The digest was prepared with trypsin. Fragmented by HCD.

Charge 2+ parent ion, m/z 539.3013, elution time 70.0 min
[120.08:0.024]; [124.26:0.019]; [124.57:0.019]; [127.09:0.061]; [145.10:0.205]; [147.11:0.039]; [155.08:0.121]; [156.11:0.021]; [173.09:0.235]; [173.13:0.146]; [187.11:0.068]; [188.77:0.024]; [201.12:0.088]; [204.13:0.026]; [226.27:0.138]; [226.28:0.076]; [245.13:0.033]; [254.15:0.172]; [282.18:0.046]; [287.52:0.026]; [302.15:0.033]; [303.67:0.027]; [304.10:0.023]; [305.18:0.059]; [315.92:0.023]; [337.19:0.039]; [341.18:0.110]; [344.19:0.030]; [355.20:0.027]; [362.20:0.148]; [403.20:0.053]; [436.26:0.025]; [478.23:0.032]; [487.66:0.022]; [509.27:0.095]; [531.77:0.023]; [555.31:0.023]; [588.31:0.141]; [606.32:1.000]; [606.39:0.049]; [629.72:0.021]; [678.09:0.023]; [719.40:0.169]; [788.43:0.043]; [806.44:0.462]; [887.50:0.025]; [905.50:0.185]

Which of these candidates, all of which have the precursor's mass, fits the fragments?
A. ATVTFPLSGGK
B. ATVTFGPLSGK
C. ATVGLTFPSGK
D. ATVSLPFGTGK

Pick D, ATVSLPFGTGK. How many b and y ions match? 5 for A, 5 for B, 5 for C and 11 for D.

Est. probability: 99%
Peak assignments: 147.11 [y1], 204.13 [y2], 305.18 [y3], 362.20 [y4], 509.27 [y5], 606.32 [y6], 303.67 [y6 2+], 719.40 [y7], 806.44 [y8], 905.50 [y9], 173.09 [b2], 187.11 [y2-NH3], 344.19 [y4-H2O], 588.31 [y6-H2O], 788.43 [y8-H2O], 887.50 [y9-H2O], 155.08 [b2-H2O], 254.15 [b3-H2O], 341.18 [b4-H2O], 145.10 [a2], 173.13 [TV-CO internal], 201.12 [TV internal], 245.13 [PF internal], 302.15 [PFG internal], 403.20 [PFGT internal], 120.08 [Imm-F]